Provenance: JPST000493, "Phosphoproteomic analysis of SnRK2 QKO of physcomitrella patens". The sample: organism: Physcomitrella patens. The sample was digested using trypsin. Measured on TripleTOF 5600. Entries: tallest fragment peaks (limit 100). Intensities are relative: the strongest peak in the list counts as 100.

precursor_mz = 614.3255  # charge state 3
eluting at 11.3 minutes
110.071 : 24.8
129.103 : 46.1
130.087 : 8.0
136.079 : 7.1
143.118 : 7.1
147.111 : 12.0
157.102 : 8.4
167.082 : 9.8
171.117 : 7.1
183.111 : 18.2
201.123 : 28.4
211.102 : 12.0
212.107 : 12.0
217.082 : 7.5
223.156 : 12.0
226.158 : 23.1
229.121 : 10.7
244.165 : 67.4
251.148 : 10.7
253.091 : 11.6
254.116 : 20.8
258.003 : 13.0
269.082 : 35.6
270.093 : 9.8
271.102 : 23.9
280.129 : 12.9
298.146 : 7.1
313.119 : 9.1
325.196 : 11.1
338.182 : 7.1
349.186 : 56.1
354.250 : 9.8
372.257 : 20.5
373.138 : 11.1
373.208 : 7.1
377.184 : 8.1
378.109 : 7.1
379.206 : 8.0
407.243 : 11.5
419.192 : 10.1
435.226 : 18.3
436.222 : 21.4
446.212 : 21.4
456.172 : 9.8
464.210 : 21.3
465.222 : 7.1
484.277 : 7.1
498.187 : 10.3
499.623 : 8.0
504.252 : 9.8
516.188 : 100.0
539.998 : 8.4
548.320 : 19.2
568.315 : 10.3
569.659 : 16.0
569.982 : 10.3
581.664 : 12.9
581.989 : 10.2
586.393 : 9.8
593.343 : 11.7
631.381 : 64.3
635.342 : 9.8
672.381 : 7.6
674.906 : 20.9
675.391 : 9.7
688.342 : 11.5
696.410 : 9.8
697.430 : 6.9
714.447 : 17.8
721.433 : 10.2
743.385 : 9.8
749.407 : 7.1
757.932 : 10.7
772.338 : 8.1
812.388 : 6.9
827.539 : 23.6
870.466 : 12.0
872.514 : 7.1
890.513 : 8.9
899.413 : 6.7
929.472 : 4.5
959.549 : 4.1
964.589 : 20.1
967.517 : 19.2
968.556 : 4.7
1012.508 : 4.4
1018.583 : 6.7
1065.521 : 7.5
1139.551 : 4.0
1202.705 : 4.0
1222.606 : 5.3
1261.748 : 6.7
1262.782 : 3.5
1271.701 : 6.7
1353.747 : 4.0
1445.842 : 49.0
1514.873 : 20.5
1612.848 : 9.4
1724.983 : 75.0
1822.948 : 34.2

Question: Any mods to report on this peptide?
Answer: Yes. Modification entry: phosphorylation on S3.

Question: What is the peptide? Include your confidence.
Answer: EVS[Phospho]PSPSLHIQTIKPK
Match confidence: highly likely

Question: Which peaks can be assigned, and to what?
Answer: [(110.071, "immonium H"), (129.103, "y1-H2O"), (130.087, "y1-NH3"), (147.111, "y1"), (201.123, "a2"), (229.121, "b2"), (244.165, "y2"), (338.182, "internal-SLH"), (354.250, "y3-H2O"), (372.257, "y3"), (378.109, "b3-H2O"), (379.206, "internal-HIQ"), (548.320, "internal-PSLHI"), (581.664, "p-H3PO4+++"), (586.393, "y5"), (631.381, "y11++"), (674.906, "y12++"), (697.430, "y6-NH3"), (714.447, "y6"), (757.932, "y14-H3PO4++"), (827.539, "y7"), (964.589, "y8"), (1261.748, "y11"), (1445.842, "y13"), (1514.873, "y14-H3PO4"), (1612.848, "y14")]

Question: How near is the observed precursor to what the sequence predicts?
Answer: Expected m/z 614.3238; deviation +2.8 ppm.

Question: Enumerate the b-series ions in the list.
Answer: b2.

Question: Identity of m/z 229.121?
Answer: The peak at m/z 229.121 belongs to b2, i.e. the first 2 residues (EV), charge 1+.